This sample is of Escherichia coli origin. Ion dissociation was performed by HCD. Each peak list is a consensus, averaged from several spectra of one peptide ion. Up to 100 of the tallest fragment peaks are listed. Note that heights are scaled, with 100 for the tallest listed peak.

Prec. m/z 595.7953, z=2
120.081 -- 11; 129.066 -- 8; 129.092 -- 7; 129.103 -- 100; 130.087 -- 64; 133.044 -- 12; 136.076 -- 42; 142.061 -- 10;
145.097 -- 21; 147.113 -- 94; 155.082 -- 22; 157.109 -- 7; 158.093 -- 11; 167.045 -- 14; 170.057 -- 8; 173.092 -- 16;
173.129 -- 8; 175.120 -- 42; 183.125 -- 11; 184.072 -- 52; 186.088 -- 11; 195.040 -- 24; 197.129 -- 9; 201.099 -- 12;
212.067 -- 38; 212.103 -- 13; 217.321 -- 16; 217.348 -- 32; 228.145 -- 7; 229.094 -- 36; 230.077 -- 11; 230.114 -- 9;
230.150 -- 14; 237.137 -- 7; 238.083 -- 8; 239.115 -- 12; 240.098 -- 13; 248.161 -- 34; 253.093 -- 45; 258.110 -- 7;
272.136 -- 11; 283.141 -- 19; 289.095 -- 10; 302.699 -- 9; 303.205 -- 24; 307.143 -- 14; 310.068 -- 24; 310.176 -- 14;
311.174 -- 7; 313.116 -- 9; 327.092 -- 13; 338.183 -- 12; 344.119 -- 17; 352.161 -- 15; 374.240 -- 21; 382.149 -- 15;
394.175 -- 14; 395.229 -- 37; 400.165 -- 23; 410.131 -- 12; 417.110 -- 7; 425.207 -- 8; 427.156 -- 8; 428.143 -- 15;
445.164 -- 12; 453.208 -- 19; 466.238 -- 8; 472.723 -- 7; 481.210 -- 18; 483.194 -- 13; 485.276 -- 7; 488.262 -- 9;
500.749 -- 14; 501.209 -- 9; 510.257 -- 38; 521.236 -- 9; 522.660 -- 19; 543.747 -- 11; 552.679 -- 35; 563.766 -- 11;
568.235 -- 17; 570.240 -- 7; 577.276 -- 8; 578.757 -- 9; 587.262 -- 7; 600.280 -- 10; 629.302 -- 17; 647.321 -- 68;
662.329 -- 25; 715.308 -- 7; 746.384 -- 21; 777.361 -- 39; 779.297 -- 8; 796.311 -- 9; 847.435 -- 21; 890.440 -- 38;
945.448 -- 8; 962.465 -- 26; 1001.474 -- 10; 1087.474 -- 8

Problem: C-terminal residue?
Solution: Lysine [K].

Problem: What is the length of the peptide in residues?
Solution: It has 11 residues.

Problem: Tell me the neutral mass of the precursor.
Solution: The expression (m/z − 1.00728) × 2 evaluates to 1189.576 Da.

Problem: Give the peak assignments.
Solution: 129.103 = y1-H2O+ | 130.087 = y1-NH3+ | 133.044 = immonium C(cam) | 145.097 = a2+ | 147.113 = y1+ | 155.082 = b2-H2O+ | 173.092 = b2+ | 283.141 = b3-H2O+ | 303.205 = y3+ | 374.240 = y4+ | 485.276 = y5-NH3+ | 500.749 = y9-H2O++ | 662.329 = y6+ | 777.361 = y7+ | 890.440 = y8+ | 1001.474 = y9-NH3+

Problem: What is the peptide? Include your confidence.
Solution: ATQLDC[Carbamidomethyl]QAGVK [0.99]